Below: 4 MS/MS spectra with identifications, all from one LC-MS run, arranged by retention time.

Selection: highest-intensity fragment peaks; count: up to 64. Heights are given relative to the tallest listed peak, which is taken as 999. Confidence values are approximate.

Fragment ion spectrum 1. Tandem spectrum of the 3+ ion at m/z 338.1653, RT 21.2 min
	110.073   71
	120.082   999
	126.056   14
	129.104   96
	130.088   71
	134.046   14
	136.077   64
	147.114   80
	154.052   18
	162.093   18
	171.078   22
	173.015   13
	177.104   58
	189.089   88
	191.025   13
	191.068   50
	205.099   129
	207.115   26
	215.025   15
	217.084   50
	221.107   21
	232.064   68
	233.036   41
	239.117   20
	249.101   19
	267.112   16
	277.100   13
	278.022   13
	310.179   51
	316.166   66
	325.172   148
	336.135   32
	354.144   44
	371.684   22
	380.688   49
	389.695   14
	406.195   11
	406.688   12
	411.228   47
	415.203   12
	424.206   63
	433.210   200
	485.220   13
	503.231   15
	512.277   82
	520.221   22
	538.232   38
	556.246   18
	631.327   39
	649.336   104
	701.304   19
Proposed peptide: FSEHTTYK (99%)
Monoisotopic mass: 1011.4662 Da | Bond coverage: 7 of 7 | Organism: Homo sapiens | Order taken from the database: none
Assigned peaks:
147.11 → y1 +K
310.18 → y2 +Y
411.23 → y3 +T
512.28 → y4 +T
649.34 → y5 +H
325.17 → y5^2
389.70 → y6^2 +E
433.21 → y7^2 +S
129.10 → y1-H2O
130.09 → y1-NH3
631.33 → y5-H2O
316.17 → y5-H2O^2
380.69 → y6-H2O^2
424.21 → y7-H2O^2
207.12 → a2
189.09 → int SE-CO
217.08 → int SE
221.11 → int HT-H2O
239.12 → int HT
249.10 → int EH-H2O
267.11 → int EH
336.14 → int SEH-H2O
354.14 → int SEH
503.23 → int HTTY
110.07 → immonium H
120.08 → immonium F
136.08 → immonium Y

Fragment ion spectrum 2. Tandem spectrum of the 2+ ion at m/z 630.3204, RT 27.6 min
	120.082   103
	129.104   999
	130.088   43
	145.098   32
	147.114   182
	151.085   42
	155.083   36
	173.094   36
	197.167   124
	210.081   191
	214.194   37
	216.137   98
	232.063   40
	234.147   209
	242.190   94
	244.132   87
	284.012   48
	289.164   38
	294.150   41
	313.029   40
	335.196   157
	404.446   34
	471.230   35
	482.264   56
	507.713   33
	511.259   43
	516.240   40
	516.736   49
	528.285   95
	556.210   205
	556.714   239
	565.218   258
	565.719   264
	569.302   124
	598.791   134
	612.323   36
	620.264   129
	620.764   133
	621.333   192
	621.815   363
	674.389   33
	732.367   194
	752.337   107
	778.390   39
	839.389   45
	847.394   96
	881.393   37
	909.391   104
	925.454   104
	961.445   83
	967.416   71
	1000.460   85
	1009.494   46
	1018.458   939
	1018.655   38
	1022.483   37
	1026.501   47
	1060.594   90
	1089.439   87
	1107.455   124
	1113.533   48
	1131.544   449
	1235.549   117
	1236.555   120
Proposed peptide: KIGNDYSFTSK (99%)
Monoisotopic mass: 1258.6194 Da | Bond coverage: 10 of 10 | Organism: Homo sapiens | Order taken from the database: none
Assigned peaks:
147.11 → y1 +K
234.15 → y2 +S
335.20 → y3 +T
482.26 → y4 +F
569.30 → y5 +S
732.37 → y6 +Y
847.39 → y7 +D
961.45 → y8 +N
1018.46 → y9 +G
1131.54 → y10 +I
242.19 → b2 +KI
528.29 → b5 +GND
925.45 → b8 +YSF
1026.50 → b9 +T
1113.53 → b10 +S
129.10 → y1-H2O
130.09 → y1-NH3
216.14 → y2-H2O
511.26 → b5-NH3
214.19 → a2
621.82 → prec-NH3^2
120.08 → immonium F

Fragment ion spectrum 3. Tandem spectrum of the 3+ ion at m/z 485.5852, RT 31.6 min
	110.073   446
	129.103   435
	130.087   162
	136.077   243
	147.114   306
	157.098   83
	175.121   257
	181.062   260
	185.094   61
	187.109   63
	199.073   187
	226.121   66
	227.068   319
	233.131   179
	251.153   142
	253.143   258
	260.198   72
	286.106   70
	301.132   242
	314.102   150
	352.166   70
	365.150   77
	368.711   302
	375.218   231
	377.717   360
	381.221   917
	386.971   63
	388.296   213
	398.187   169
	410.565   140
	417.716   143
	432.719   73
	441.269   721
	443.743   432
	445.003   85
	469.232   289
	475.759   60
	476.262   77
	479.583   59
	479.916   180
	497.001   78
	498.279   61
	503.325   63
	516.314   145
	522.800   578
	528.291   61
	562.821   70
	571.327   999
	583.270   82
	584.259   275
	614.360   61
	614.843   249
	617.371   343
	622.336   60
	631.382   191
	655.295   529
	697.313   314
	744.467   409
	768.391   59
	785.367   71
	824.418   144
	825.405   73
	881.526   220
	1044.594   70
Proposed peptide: (pyro)-QDSPYHLQDKKL (99%)
Monoisotopic mass: 1453.7201 Da | Bond coverage: 9 of 11 | Organism: Homo sapiens | Order taken from the database: Q1-D2, K11-L12
Assigned peaks:
260.20 → y2 +KL
388.30 → y3 +K
503.33 → y4 +D
631.38 → y5 +Q
744.47 → y6 +L
881.53 → y7 +H
441.27 → y7^2
1044.59 → y8 +Y
522.80 → y8^2
571.33 → y9^2 +P
381.22 → y9^3
614.84 → y10^2 +S
227.07 → b2 +(pyro)-QD
314.10 → b3 +S
614.36 → y5-NH3
199.07 → a2
286.11 → a3
479.58 → prec-H2O^3
398.19 → int PYH
110.07 → immonium H
136.08 → immonium Y

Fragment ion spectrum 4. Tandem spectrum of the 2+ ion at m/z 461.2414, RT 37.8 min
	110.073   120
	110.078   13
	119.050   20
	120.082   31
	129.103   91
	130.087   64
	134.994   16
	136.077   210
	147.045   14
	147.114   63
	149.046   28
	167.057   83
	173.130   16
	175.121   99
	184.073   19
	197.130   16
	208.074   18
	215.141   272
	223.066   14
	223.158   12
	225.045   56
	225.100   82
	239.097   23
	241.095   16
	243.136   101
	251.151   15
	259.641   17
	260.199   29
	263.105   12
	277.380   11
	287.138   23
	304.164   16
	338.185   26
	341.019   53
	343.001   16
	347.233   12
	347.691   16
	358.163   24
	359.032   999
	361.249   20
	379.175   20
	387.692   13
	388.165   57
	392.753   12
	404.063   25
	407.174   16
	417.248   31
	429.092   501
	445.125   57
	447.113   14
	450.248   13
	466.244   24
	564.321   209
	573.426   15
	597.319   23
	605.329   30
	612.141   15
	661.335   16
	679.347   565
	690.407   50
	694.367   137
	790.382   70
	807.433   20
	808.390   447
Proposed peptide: IEDFLER (90%)
Monoisotopic mass: 920.4603 Da | Bond coverage: 6 of 6 | Order taken from the database: none
Assigned peaks:
175.12 → y1 +R
304.16 → y2 +E
417.25 → y3 +L
564.32 → y4 +F
679.35 → y5 +D
808.39 → y6 +E
243.14 → b2 +IE
358.16 → b3 +D
287.14 → y2-NH3
661.34 → y5-H2O
790.38 → y6-H2O
215.14 → a2
120.08 → immonium F

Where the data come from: The biological material was derived from Homo sapiens. Ions fragmented via HCD.